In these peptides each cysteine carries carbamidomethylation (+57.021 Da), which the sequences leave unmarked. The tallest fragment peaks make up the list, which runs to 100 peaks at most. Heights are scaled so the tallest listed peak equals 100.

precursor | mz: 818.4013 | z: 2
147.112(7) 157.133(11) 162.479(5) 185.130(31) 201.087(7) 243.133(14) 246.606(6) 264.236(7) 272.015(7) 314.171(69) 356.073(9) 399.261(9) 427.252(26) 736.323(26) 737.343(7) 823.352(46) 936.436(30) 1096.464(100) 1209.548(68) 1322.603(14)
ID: LAELLCLSMEEAEK
Confidence: very strong, 99%
Competing matches: none close
PTMs: only the fixed ones | Chemical formula: C69H118N16O25S2 | Calculated mass: 1634.7895 Da | Mass error: -0.9 ppm | Matched intensity: 89% | Bond coverage: 8 of 13 | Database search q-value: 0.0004 | Observed mass: 1634.788 Da
Identified fragments: y1 147.112, a2 157.133, b2 185.130, int AE 201.087, int EL 243.133, b3 314.171, a4 399.261, b4 427.252, y6 736.323, y7 823.352, y8 936.436, y9 1096.464, y10 1209.548

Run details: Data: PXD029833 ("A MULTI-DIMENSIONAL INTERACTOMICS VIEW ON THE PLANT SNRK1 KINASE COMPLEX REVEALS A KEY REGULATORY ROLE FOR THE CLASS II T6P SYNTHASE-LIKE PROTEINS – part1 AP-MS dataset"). This sample is of Arabidopsis thaliana origin. GSrhino tag affinity purification on IgG magnetic beads from total protein extracts (some with DSP cross-linking or digitonin, or TAP), on-bead or in-solution Trypsin/Lys-C digestion, label-free LC-MS/MS on LTQ Orbitrap Velos or Q Exactive. Proteolysis was carried out with trypsin.